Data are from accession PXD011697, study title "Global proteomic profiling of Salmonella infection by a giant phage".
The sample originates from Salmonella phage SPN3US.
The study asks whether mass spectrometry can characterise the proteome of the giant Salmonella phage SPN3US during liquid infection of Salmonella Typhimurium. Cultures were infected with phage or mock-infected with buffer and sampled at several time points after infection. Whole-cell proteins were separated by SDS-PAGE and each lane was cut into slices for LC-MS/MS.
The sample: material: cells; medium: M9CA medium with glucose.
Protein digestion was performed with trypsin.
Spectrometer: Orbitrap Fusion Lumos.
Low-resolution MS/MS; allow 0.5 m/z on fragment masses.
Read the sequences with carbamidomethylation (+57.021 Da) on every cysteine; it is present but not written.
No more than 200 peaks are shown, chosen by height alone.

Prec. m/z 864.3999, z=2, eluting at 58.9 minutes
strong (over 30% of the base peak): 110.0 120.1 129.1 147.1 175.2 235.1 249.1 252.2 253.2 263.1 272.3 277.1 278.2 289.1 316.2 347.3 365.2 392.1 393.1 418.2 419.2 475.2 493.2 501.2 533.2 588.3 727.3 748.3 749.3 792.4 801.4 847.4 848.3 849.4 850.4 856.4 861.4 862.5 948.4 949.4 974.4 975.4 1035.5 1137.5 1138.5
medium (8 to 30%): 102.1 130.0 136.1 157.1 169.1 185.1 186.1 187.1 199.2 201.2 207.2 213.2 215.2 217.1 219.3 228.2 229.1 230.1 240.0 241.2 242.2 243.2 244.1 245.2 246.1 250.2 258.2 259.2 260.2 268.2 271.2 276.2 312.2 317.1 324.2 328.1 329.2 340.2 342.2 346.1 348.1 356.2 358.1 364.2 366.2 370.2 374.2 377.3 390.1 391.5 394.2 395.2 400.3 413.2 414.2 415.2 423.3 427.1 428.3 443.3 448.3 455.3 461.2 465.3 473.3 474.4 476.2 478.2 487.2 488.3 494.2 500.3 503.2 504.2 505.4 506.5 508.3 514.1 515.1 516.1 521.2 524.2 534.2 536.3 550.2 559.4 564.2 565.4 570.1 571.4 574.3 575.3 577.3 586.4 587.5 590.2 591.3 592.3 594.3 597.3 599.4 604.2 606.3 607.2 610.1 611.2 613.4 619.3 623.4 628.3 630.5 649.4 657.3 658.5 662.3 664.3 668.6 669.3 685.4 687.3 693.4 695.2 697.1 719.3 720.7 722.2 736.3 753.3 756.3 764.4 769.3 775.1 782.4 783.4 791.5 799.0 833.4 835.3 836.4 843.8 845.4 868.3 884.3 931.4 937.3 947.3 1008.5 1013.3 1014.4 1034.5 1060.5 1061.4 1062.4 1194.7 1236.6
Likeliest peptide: FEDFEIVGYQSHEK
How sure: 0.99
PTMs: none
Calculated monoisotopic mass: 1726.7839 Da
Mass error: +0.8 ppm
Source protein: thymidylate synthase (SPN3US_0229, G5DEX2)
Annotation: 110.0 imm. H, 129.1 y1-H2O, 136.1 imm. Y, 147.1 y1, 249.1 a2, 276.2 y2, 277.1 b2, 364.2 a3, 392.1 b3, 413.2 y3, 500.3 y4, 521.2 b4-H2O, 628.3 y5, 753.3 a6, 848.3 y7, 937.3 b8, 947.3 y8, 1060.5 y9